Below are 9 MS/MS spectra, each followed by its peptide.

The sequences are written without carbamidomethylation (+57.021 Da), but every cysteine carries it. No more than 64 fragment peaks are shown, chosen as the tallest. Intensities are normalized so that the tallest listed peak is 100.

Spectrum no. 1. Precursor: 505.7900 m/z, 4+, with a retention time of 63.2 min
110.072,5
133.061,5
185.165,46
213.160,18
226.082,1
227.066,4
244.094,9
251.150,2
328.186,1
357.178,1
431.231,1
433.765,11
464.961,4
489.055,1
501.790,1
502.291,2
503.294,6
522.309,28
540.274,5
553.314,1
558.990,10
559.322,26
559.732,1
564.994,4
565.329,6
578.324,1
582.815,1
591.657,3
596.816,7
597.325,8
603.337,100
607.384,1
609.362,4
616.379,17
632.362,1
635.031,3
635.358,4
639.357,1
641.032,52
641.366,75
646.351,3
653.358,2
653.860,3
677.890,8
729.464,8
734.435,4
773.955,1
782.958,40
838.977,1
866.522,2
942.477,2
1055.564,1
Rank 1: VLDQPLHTLHHILSQLR - high
Stretches of unproven order: T8-L9, S14-Q15, L16-R17
Peak annotations:
110.072,5 "imm(H)"
133.061,5 "n/a"
185.165,46 "a2"
213.160,18 "b2"
226.082,1 "n/a"
227.066,4 "n/a"
244.094,9 "DQ internal"
251.150,2 "LH internal"
328.186,1 "b3"
357.178,1 "LDQ internal"
431.231,1 "n/a"
433.765,11 "y7++"
464.961,4 "n/a"
489.055,1 "n/a"
501.790,1 "n/a"
502.291,2 "y8++"
503.294,6 "y4"
522.309,28 "y13+++"
540.274,5 "n/a"
553.314,1 "n/a"
558.990,10 "n/a"
559.322,26 "n/a"
559.732,1 "n/a"
564.994,4 "y14+++"
565.329,6 "y14+++ 13C"
578.324,1 "b15+++"
582.815,1 "n/a"
591.657,3 "n/a"
596.816,7 "n/a"
597.325,8 "n/a"
603.337,100 "y15+++"
607.384,1 "n/a"
609.362,4 "y10++"
616.379,17 "y5"
632.362,1 "n/a"
635.031,3 "n/a"
635.358,4 "n/a"
639.357,1 "n/a"
641.032,52 "y16+++"
641.366,75 "y16+++ 13C"
646.351,3 "b11++"
653.358,2 "n/a"
653.860,3 "n/a"
677.890,8 "y11++"
729.464,8 "y6"
734.435,4 "y12++"
773.955,1 "y13-H2O++"
782.958,40 "y13++"
838.977,1 "n/a"
866.522,2 "y7"
942.477,2 "n/a"
1055.564,1 "n/a"

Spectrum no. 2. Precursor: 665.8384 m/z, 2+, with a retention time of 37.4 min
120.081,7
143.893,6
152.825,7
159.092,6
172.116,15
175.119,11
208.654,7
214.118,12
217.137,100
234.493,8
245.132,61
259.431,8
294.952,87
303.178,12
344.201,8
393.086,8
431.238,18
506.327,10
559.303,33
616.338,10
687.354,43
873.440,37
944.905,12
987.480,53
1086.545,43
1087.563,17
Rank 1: MIVNWQQQQR - high
Stretches of unproven order: M1-I2
Peak annotations:
120.081,7 "n/a"
143.893,6 "n/a"
152.825,7 "n/a"
159.092,6 "imm(W)"
172.116,15 "n/a"
175.119,11 "y1"
208.654,7 "n/a"
214.118,12 "VN internal"
217.137,100 "a2"
234.493,8 "n/a"
245.132,61 "b2"
259.431,8 "n/a"
294.952,87 "n/a"
303.178,12 "y2"
344.201,8 "b3"
393.086,8 "n/a"
431.238,18 "y3"
506.327,10 "n/a"
559.303,33 "y4"
616.338,10 "n/a"
687.354,43 "y5"
873.440,37 "y6"
944.905,12 "n/a"
987.480,53 "y7"
1086.545,43 "y8"
1087.563,17 "n/a"

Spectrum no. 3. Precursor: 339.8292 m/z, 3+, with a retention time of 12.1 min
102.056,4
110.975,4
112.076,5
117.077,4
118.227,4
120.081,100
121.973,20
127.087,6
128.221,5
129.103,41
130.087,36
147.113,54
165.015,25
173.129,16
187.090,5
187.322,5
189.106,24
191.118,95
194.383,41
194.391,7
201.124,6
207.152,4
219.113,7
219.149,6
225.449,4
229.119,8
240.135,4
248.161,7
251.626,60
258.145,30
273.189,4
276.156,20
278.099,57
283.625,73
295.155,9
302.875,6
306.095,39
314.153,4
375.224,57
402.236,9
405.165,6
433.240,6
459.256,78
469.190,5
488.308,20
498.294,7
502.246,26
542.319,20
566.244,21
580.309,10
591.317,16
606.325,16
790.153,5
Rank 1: (carb)-M(ox)DSHLVEK - high
Stretches of unproven order: M1-H4
Peak annotations:
102.056,4 "imm(E)"
110.975,4 "n/a"
112.076,5 "n/a"
117.077,4 "n/a"
118.227,4 "n/a"
120.081,100 "n/a"
121.973,20 "n/a"
127.087,6 "n/a"
128.221,5 "n/a"
129.103,41 "y1-H2O"
130.087,36 "y1-NH3"
147.113,54 "y1"
165.015,25 "n/a"
173.129,16 "n/a"
187.090,5 "n/a"
187.322,5 "n/a"
189.106,24 "n/a"
191.118,95 "n/a"
194.383,41 "n/a"
194.391,7 "n/a"
201.124,6 "n/a"
207.152,4 "n/a"
219.113,7 "n/a"
219.149,6 "n/a"
225.449,4 "n/a"
229.119,8 "n/a"
240.135,4 "n/a"
248.161,7 "n/a"
251.626,60 "n/a"
258.145,30 "y2-H2O"
273.189,4 "n/a"
276.156,20 "y2"
278.099,57 "n/a"
283.625,73 "n/a"
295.155,9 "n/a"
302.875,6 "n/a"
306.095,39 "n/a"
314.153,4 "n/a"
375.224,57 "y3"
402.236,9 "n/a"
405.165,6 "n/a"
433.240,6 "n/a"
459.256,78 "n/a"
469.190,5 "n/a"
488.308,20 "y4"
498.294,7 "n/a"
502.246,26 "n/a"
542.319,20 "n/a"
566.244,21 "n/a"
580.309,10 "n/a"
591.317,16 "n/a"
606.325,16 "n/a"
790.153,5 "n/a"

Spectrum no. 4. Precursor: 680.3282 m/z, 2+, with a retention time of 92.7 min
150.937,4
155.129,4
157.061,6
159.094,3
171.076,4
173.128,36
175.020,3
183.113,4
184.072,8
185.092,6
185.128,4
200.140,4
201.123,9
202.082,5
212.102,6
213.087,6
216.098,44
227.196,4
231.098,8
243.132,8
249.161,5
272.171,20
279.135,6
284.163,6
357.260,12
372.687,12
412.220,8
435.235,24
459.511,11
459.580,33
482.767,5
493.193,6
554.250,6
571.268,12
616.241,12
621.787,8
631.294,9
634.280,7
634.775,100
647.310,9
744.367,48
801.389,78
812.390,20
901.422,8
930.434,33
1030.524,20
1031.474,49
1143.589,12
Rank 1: LSQTQ(deam)GPPDYPR - high
Stretches of unproven order: L1-S2, P8-D9, P11-R12
Peak annotations:
150.937,4 "n/a"
155.129,4 "n/a"
157.061,6 "n/a"
159.094,3 "n/a"
171.076,4 "n/a"
173.128,36 "a2"
175.020,3 "n/a"
183.113,4 "b2-H2O"
184.072,8 "n/a"
185.092,6 "PD-CO internal"
185.128,4 "n/a"
200.140,4 "n/a"
201.123,9 "b2"
202.082,5 "n/a"
212.102,6 "n/a"
213.087,6 "PD internal"
216.098,44 "SQ internal"
227.196,4 "n/a"
231.098,8 "TQ(deam) internal"
243.132,8 "n/a"
249.161,5 "n/a"
272.171,20 "y2"
279.135,6 "n/a"
284.163,6 "n/a"
357.260,12 "n/a"
372.687,12 "y6++"
412.220,8 "b4-H2O"
435.235,24 "y3"
459.511,11 "n/a"
459.580,33 "n/a"
482.767,5 "n/a"
493.193,6 "n/a"
554.250,6 "n/a"
571.268,12 "y10-H2O++"
616.241,12 "n/a"
621.787,8 "n/a"
631.294,9 "n/a"
634.280,7 "n/a"
634.775,100 "n/a"
647.310,9 "y5"
744.367,48 "y6"
801.389,78 "y7"
812.390,20 "n/a"
901.422,8 "n/a"
930.434,33 "y8"
1030.524,20 "n/a"
1031.474,49 "y9"
1143.589,12 "n/a"

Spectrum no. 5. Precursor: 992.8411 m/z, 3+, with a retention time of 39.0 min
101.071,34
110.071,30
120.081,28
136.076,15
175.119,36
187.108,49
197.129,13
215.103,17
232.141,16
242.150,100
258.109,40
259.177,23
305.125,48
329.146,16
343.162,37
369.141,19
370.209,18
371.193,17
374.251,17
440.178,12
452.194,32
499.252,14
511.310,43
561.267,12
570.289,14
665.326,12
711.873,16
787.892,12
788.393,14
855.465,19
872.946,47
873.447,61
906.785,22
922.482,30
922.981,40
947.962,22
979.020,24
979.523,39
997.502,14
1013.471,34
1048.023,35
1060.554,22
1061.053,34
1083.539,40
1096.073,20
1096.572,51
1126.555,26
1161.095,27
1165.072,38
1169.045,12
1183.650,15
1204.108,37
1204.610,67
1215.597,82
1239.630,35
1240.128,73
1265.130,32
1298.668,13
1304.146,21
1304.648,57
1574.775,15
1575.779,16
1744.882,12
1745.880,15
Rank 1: GALQEASEAYLVGLFEDTNLCAIHAKR - high
Stretches of unproven order: G1-L3, S7-E8, G13-L14, F15-E16, D17-L20, C21-I23, A25-K26
Peak annotations:
101.071,34 "a2"
110.071,30 "imm(H)"
120.081,28 "imm(F)"
136.076,15 "imm(Y)"
175.119,36 "y1"
187.108,49 "n/a"
197.129,13 "n/a"
215.103,17 "n/a"
232.141,16 "n/a"
242.150,100 "b3"
258.109,40 "n/a"
259.177,23 "n/a"
305.125,48 "n/a"
329.146,16 "QEA internal"
343.162,37 "n/a"
369.141,19 "n/a"
370.209,18 "b4"
371.193,17 "LQE internal"
374.251,17 "y3"
440.178,12 "n/a"
452.194,32 "n/a"
499.252,14 "b5"
511.310,43 "y4"
561.267,12 "n/a"
570.289,14 "b6"
665.326,12 "n/a"
711.873,16 "n/a"
787.892,12 "y13++"
788.393,14 "y13++ 13C"
855.465,19 "y7"
872.946,47 "y15++"
873.447,61 "y15++ 13C"
906.785,22 "n/a"
922.482,30 "y16++"
922.981,40 "y16++ 13C"
947.962,22 "n/a"
979.020,24 "y17++"
979.523,39 "y17++ 13C"
997.502,14 "n/a"
1013.471,34 "n/a"
1048.023,35 "n/a"
1060.554,22 "y18++"
1061.053,34 "y18++ 13C"
1083.539,40 "n/a"
1096.073,20 "y19++"
1096.572,51 "y19++ 13C"
1126.555,26 "n/a"
1161.095,27 "n/a"
1165.072,38 "n/a"
1169.045,12 "n/a"
1183.650,15 "n/a"
1204.108,37 "y21++"
1204.610,67 "y21++ 13C"
1215.597,82 "b12-NH3"
1239.630,35 "y22++"
1240.128,73 "y22++ 13C"
1265.130,32 "n/a"
1298.668,13 "y11"
1304.146,21 "y23++"
1304.648,57 "y23++ 13C"
1574.775,15 "y13"
1575.779,16 "y13 13C"
1744.882,12 "y15"
1745.880,15 "y15 13C"

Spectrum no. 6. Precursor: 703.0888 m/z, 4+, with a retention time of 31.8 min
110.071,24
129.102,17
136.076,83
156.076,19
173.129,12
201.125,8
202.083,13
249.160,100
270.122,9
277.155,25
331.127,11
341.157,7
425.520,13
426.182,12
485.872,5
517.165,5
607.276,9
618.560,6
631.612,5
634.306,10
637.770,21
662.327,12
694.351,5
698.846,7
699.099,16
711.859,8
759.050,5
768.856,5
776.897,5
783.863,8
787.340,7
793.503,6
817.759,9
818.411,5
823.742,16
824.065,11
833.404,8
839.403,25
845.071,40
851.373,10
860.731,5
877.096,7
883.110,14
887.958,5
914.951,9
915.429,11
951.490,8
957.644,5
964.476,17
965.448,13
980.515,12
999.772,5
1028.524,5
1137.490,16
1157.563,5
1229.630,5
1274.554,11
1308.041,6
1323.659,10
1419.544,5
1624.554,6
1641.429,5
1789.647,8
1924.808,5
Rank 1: YISNEFKVEVNVIHTANPM(ox)EHANH - high
Stretches of unproven order: Y1-I2, S3-E5, F6-K7, V8-N11, T15-N17, M19-H21
Peak annotations:
110.071,24 "imm(H)"
129.102,17 "n/a"
136.076,83 "imm(Y)"
156.076,19 "y1"
173.129,12 "IS-CO internal"
201.125,8 "IS internal"
202.083,13 "SN internal"
249.160,100 "a2"
270.122,9 "y2"
277.155,25 "b2"
331.127,11 "SNE internal"
341.157,7 "y3"
425.520,13 "y11+++"
426.182,12 "y7++"
485.872,5 "n/a"
517.165,5 "n/a"
607.276,9 "b5"
618.560,6 "n/a"
631.612,5 "n/a"
634.306,10 "n/a"
637.770,21 "y11++"
662.327,12 "b11++"
694.351,5 "n/a"
698.846,7 "parent-NH3++++"
699.099,16 "parent-NH3++++ 13C"
711.859,8 "b12++"
759.050,5 "n/a"
768.856,5 "n/a"
776.897,5 "n/a"
783.863,8 "n/a"
787.340,7 "n/a"
793.503,6 "n/a"
817.759,9 "n/a"
818.411,5 "n/a"
823.742,16 "b21+++"
824.065,11 "n/a"
833.404,8 "n/a"
839.403,25 "n/a"
845.071,40 "y22+++"
851.373,10 "n/a"
860.731,5 "n/a"
877.096,7 "n/a"
883.110,14 "n/a"
887.958,5 "n/a"
914.951,9 "n/a"
915.429,11 "n/a"
951.490,8 "n/a"
957.644,5 "n/a"
964.476,17 "y17++"
965.448,13 "n/a"
980.515,12 "n/a"
999.772,5 "n/a"
1028.524,5 "b18++"
1137.490,16 "y10"
1157.563,5 "b20-H2O++"
1229.630,5 "n/a"
1274.554,11 "y11"
1308.041,6 "n/a"
1323.659,10 "b11"
1419.544,5 "n/a"
1624.554,6 "n/a"
1641.429,5 "n/a"
1789.647,8 "n/a"
1924.808,5 "n/a"

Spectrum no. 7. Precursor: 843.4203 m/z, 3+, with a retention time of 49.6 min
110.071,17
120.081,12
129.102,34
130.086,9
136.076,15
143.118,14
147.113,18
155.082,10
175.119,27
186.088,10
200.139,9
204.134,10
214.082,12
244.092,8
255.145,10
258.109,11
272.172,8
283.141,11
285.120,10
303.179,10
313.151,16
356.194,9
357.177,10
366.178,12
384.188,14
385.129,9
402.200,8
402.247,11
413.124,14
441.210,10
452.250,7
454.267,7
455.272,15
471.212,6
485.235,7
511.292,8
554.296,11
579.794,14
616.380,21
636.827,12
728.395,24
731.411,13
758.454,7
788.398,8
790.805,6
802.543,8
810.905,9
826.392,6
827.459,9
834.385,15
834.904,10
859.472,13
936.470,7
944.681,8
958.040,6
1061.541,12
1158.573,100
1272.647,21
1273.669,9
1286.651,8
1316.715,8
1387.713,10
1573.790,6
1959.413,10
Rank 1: SGSVAPANSALGQTQPSDQDTLVQR isolated at M+1 - fairly high
Stretches of unproven order: S1-A5, P6-T14, S17-D18, T21-L22
Peak annotations:
110.071,17 "n/a"
120.081,12 "n/a"
129.102,34 "n/a"
130.086,9 "n/a"
136.076,15 "n/a"
143.118,14 "n/a"
147.113,18 "n/a"
155.082,10 "n/a"
175.119,27 "y1"
186.088,10 "n/a"
200.139,9 "n/a"
204.134,10 "n/a"
214.082,12 "b3-H2O"
244.092,8 "n/a"
255.145,10 "n/a"
258.109,11 "n/a"
272.172,8 "n/a"
283.141,11 "PAN internal"
285.120,10 "n/a"
303.179,10 "y2"
313.151,16 "b4-H2O"
356.194,9 "n/a"
357.177,10 "n/a"
366.178,12 "n/a"
384.188,14 "b5-H2O"
385.129,9 "n/a"
402.200,8 "b5"
402.247,11 "y3"
413.124,14 "n/a"
441.210,10 "PANSA internal"
452.250,7 "n/a"
454.267,7 "n/a"
455.272,15 "n/a"
471.212,6 "n/a"
485.235,7 "n/a"
511.292,8 "n/a"
554.296,11 "PANSAL internal"
579.794,14 "y10++"
616.380,21 "y5"
636.827,12 "n/a"
728.395,24 "n/a"
731.411,13 "y6"
758.454,7 "n/a"
788.398,8 "n/a"
790.805,6 "n/a"
802.543,8 "n/a"
810.905,9 "n/a"
826.392,6 "n/a"
827.459,9 "n/a"
834.385,15 "n/a"
834.904,10 "y15-NH3++"
859.472,13 "y7"
936.470,7 "n/a"
944.681,8 "n/a"
958.040,6 "n/a"
1061.541,12 "y9"
1158.573,100 "y10"
1272.647,21 "n/a"
1273.669,9 "n/a"
1286.651,8 "y11"
1316.715,8 "n/a"
1387.713,10 "n/a"
1573.790,6 "n/a"
1959.413,10 "n/a"

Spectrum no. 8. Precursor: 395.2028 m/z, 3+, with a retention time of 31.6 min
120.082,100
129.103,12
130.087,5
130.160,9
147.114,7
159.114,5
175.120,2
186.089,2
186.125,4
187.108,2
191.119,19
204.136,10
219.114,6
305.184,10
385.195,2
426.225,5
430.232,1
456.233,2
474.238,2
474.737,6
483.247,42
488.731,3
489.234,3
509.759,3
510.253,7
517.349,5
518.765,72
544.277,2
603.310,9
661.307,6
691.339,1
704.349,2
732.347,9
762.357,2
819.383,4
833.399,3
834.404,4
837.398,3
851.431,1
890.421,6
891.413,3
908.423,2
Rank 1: FANNRFETGK - high
Stretches of unproven order: N4-R5, F6-E7
Peak annotations:
120.082,100 "imm(F)"
129.103,12 "y1-H2O"
130.087,5 "y1-NH3"
130.160,9 "n/a"
147.114,7 "y1"
159.114,5 "n/a"
175.120,2 "n/a"
186.089,2 "AN internal"
186.125,4 "y2-H2O"
187.108,2 "y2-NH3"
191.119,19 "a2"
204.136,10 "y2"
219.114,6 "b2"
305.184,10 "y3"
385.195,2 "NNR internal"
426.225,5 "y7++"
430.232,1 "n/a"
456.233,2 "ANNR internal"
474.238,2 "y8-H2O++"
474.737,6 "y8-NH3++"
483.247,42 "y8++"
488.731,3 "n/a"
489.234,3 "n/a"
509.759,3 "y9-H2O++"
510.253,7 "y9-NH3++"
517.349,5 "n/a"
518.765,72 "y9++"
544.277,2 "n/a"
603.310,9 "b5"
661.307,6 "n/a"
691.339,1 "n/a"
704.349,2 "n/a"
732.347,9 "n/a"
762.357,2 "n/a"
819.383,4 "n/a"
833.399,3 "n/a"
834.404,4 "n/a"
837.398,3 "n/a"
851.431,1 "n/a"
890.421,6 "n/a"
891.413,3 "n/a"
908.423,2 "n/a"

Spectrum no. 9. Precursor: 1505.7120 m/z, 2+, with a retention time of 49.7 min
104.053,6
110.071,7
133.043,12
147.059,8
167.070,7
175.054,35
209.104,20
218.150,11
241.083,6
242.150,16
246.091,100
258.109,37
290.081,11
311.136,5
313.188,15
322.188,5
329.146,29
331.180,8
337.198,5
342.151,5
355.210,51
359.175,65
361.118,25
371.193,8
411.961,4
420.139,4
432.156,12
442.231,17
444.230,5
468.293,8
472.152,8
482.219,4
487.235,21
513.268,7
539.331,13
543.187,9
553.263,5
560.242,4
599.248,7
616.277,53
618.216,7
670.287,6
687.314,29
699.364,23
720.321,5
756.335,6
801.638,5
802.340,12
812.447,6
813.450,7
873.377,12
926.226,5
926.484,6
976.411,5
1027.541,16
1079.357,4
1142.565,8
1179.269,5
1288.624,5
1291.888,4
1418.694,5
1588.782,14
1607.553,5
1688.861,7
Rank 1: (carb)-MALQEACEAYLVGLFEDTNLCAIHAK - high
Stretches of unproven order: C7-V12, G13-E16, A25-K26
Peak annotations:
104.053,6 "imm(M)"
110.071,7 "imm(H)"
133.043,12 "imm(C(cam))"
147.059,8 "a1"
167.070,7 "n/a"
175.054,35 "b1"
209.104,20 "HA internal"
218.150,11 "y2"
241.083,6 "n/a"
242.150,16 "LQ internal"
246.091,100 "b2"
258.109,37 "QE internal"
290.081,11 "CE internal"
311.136,5 "QEA-H2O internal"
313.188,15 "ALQ internal"
322.188,5 "AIH internal"
329.146,29 "QEA internal"
331.180,8 "a3"
337.198,5 "y3-H2O"
342.151,5 "n/a"
355.210,51 "y3"
359.175,65 "b3"
361.118,25 "EAC internal"
371.193,8 "LQE internal"
411.961,4 "n/a"
420.139,4 "n/a"
432.156,12 "ACEA internal"
442.231,17 "ALQE internal"
444.230,5 "n/a"
468.293,8 "y4"
472.152,8 "n/a"
482.219,4 "CAIH internal"
487.235,21 "b4"
513.268,7 "n/a"
539.331,13 "y5"
543.187,9 "n/a"
553.263,5 "n/a"
560.242,4 "n/a"
599.248,7 "b5-NH3"
616.277,53 "b5"
618.216,7 "n/a"
670.287,6 "b6-NH3"
687.314,29 "b6"
699.364,23 "y6"
720.321,5 "n/a"
756.335,6 "n/a"
801.638,5 "n/a"
802.340,12 "n/a"
812.447,6 "y7"
813.450,7 "n/a"
873.377,12 "n/a"
926.226,5 "n/a"
926.484,6 "y8"
976.411,5 "n/a"
1027.541,16 "y9"
1079.357,4 "n/a"
1142.565,8 "y10"
1179.269,5 "n/a"
1288.624,5 "n/a"
1291.888,4 "n/a"
1418.694,5 "n/a"
1588.782,14 "y14"
1607.553,5 "n/a"
1688.861,7 "n/a"

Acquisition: The sample was prepared from Homo sapiens. The data were collected using HCD fragmentation.